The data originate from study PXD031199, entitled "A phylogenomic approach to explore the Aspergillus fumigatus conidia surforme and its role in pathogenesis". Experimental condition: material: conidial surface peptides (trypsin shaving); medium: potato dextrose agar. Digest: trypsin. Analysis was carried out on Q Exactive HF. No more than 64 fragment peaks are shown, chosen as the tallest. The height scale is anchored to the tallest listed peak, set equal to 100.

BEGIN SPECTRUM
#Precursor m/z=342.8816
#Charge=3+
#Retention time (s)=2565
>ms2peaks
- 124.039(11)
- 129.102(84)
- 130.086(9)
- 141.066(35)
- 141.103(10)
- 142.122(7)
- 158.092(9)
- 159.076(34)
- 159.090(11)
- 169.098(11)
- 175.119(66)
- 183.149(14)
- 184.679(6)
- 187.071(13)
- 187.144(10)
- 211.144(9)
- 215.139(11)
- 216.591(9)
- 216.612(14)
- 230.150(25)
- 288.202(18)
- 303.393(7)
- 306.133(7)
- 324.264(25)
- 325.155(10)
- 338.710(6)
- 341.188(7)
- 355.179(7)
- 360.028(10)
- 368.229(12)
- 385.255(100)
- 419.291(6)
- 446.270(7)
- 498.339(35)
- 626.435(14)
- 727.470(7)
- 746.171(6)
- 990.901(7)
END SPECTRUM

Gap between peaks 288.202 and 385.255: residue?
Gap: 97.053 | Match: proline (P) | Residue mass: 97.053

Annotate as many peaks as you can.
y1 +R at 175.119, y2 +I at 288.202, y3 +P at 385.255, y4 +L at 498.339, b2 +KT at 230.150, y1-17 at 158.092, y3-17 at 368.229

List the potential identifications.
KTAIDLPIR (99%)

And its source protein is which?
Nuclear envelope pore membrane protein (An11g11140, A0AAJ6QF54, Aspergillus niger), residues 212 to 220; it is shared, with other genes numbering 3.

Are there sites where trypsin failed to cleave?
The chain stayed uncut after K1, which makes 1.

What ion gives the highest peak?
Ion y3 is the peak at m/z 385.255: the last 3 residues (PIR), charge 1+.